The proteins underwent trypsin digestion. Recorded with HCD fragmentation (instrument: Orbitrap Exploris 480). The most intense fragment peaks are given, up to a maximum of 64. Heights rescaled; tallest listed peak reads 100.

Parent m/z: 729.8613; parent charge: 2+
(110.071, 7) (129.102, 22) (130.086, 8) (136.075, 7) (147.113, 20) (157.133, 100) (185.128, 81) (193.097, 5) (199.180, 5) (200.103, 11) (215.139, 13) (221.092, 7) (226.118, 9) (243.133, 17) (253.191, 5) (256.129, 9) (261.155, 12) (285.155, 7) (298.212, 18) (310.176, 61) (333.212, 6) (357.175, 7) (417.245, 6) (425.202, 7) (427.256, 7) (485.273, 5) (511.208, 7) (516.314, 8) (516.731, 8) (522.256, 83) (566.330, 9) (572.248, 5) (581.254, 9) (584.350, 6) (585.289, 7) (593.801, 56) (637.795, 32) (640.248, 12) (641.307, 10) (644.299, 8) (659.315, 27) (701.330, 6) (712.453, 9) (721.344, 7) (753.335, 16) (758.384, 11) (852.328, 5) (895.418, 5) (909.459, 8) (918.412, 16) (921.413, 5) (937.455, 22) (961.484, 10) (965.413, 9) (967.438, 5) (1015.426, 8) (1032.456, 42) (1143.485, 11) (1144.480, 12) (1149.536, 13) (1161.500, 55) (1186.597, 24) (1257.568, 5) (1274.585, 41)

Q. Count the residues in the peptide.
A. Length: 12 residues.

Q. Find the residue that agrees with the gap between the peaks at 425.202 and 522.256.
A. The residue mass of proline (P) is 97.053, which matches the gap of 97.054.

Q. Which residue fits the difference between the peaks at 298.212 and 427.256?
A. The observed gap, 129.044, agrees with the residue mass of glutamate (E), 129.043.

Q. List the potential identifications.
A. AIIENC(+57.02)VHPDYK
Match confidence: good

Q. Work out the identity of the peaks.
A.
157.133 → a2
522.256 → y4
185.128 → b2
310.176 → y2
1161.500 → y9
1032.456 → y8
1274.585 → y10
637.795 → y10 2+
659.315 → y5
937.455 → b8
129.102 → y1-H2O
147.113 → y1
298.212 → b3
243.133 → internal IE
918.412 → y7
1149.536 → b10
215.139 → internal IE-CO
1144.480 → y9-NH3
1143.485 → y9-H2O
758.384 → y6
641.307 → y5-H2O
581.254 → y9 2+
909.459 → a8
1015.426 → y8-NH3
130.086 → y1-NH3
516.731 → y8 2+
425.202 → y3
721.344 → prec-NH3 2+
136.075 → imm. Y
511.208 → internal NC(+57.02)VH
110.071 → imm. H
427.256 → b4
357.175 → internal IEN
701.330 → b6
572.248 → y9-H2O 2+

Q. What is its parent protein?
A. Succinate CoA transferase (HMPREF2531_02046, A0A139LIJ9, Bacteroides intestinalis), residues 454 to 465; it is shared, with other genes numbering 4.

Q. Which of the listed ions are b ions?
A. b2, b3, b4, b6, b8 and b10.

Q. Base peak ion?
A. Ion a2 is the peak at m/z 157.133: the first 2 residues (AI), charge 1+, minus CO.